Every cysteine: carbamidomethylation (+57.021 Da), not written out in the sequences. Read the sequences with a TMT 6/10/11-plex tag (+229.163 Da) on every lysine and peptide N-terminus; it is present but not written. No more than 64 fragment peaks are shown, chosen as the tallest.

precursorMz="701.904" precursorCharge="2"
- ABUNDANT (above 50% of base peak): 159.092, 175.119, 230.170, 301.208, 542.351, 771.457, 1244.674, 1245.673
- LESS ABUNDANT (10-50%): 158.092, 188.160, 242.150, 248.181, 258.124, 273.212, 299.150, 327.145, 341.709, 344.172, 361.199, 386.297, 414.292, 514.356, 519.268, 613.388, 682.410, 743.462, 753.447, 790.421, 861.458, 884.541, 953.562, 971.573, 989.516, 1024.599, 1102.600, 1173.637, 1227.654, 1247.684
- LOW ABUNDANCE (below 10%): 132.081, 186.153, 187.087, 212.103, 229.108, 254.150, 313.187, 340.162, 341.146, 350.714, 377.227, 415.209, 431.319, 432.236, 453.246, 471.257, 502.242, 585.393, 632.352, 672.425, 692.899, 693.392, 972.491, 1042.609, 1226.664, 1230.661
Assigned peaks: 230.170 [intact tag]; 301.208 [b1]; 771.457 [b6]; 175.119 [y1]; 542.351 [b3]; 159.092 [imm(W)]; 414.292 [b2]; 273.212 [a1]; 1102.600 [y10]; 613.388 [b4]; 344.172 [y2-NH3]; 989.516 [y9]; 861.458 [y8]; 884.541 [b7]; 971.573 [b8]; 790.421 [y7]; 682.410 [b5-H2O]; 953.562 [b8-H2O]; 386.297 [a2]; 158.092 [y1-NH3]; 753.447 [b6-H2O]; 361.199 [y2]; 1024.599 [b9-H2O]; 519.268 [y4]; 743.462 [a6]; 514.356 [a3]; 258.124 [AW internal]; 242.150 [LQ internal]; 432.236 [y3]; 972.491 [y9-NH3]; 632.352 [y5]; 313.187 [LQA internal]; 692.899 [precursor-H2O(2+)]; 693.392 [precursor-NH3(2+)]; 1042.609 [b9]; 415.209 [y3-NH3]; 585.393 [a4]; 502.242 [y4-NH3]
Best match: ALQASALSAWR
Certainty: confident
Mods: only the fixed ones | Formula: C60[13C]4H104N17[15N]O17 | Theoretical neutral mass: 1401.7931 Da | Cleavages seen: 9 of 10 | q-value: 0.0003 | Protein: Fructose-bisphosphate aldolase C (Aldoc, P09117) | Residues: 305-315 | Residues the ladder does not order: S5-A6

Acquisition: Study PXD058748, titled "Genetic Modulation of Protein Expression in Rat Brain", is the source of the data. Source species: Rattus norvegicus. Conditions of this sample: material: whole brain. Peptides were generated by digestion with trypsin. MS2 spectra: HCD, acquired on Orbitrap Fusion.